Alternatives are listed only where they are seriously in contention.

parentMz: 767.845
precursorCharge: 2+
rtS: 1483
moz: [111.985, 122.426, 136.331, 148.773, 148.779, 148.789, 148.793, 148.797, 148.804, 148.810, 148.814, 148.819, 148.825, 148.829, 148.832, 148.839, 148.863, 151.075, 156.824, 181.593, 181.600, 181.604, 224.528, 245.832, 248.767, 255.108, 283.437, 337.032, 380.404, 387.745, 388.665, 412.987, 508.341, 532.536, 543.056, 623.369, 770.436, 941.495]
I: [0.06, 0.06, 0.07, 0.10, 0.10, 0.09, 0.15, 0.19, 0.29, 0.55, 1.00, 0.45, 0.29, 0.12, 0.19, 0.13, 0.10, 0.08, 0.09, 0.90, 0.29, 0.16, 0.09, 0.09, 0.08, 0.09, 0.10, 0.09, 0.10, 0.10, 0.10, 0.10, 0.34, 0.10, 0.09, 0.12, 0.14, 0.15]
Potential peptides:
- (ac)-AANS(ph)QGNFDGK(tmtpro) - 0.90
Modified residues: acetylation on the N-terminus, phosphorylation on S4 and a TMTpro tag on K11
Formula: C55[13C]7H97N16[15N]2O25P
Theoretical neutral mass: 1533.6785 Da
Backbone bonds with an ion: 4 of 10
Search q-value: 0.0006
Source protein: FUN14 domain-containing protein 2 (Fundc2, Q9D6K8)
Residues: 2-12
Protein's organism: Mus musculus
Residues the ladder does not order: A1-Q5, G6-N7, G10-K11
Identified fragments: y2 = 508.341, y3 = 623.369, y4 = 770.436, y6 = 941.495

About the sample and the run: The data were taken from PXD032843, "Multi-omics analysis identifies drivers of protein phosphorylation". The sample comes from Mus musculus. Recorded for this sample: strain: Collaborative Cross strains (mixed in multiplex); material: heart; treatment: fasted 6 hours; extract: Fe-NTA phosphopeptide enrichment; multiplexed samples: male and female mice of 58 Collaborative Cross strains plus pooled reference. Peptides were produced with trypsin as the protease. The fragmentation method was HCD.